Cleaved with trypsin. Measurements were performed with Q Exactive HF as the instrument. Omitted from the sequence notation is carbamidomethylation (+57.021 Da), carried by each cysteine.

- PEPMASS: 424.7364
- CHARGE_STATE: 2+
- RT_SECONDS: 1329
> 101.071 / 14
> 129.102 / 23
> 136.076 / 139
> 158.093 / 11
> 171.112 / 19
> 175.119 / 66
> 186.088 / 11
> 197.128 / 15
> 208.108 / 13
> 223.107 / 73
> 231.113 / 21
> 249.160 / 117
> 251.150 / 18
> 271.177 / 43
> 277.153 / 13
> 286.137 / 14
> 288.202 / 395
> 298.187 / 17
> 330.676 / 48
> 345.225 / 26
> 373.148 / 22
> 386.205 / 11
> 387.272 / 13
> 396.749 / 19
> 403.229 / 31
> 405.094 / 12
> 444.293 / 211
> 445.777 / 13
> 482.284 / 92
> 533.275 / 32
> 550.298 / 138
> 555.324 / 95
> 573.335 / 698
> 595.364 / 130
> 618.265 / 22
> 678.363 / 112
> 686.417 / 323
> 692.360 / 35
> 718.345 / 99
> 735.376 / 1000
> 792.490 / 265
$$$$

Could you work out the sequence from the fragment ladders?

Precursor m/z 424.7364 at 2+ works out to 847.458 Da neutral mass.

The y ions, taken from the C-terminus, build up from water plus a proton (19.018):
y1 175.119: +156.101 = R
y2 288.202: +113.083 = L/I
y3 403.229: +115.027 = D
y4 550.298: +147.069 = F
y5 678.363: +128.065 = Q
y6 735.376: +57.013 = G
What remains between the final y ion and the whole peptide (MH+)? 113.09 = L/I

Matched to LGQFDLR, 847.455 Da calc. The ladders do not distinguish L from I.

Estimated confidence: 99%
Identified fragments: y1 at 175.119, y2 at 288.202, y3 at 403.229, y4 at 550.298, y5 at 678.363, y6 at 735.376, b2 at 171.112, y1-NH3 at 158.093, y3-NH3 at 386.205, y4-NH3 at 533.275, y5-H2O^2+ at 330.676, y6-NH3 at 718.345, a3 at 271.177, internal GQ at 186.088, immonium Q at 101.071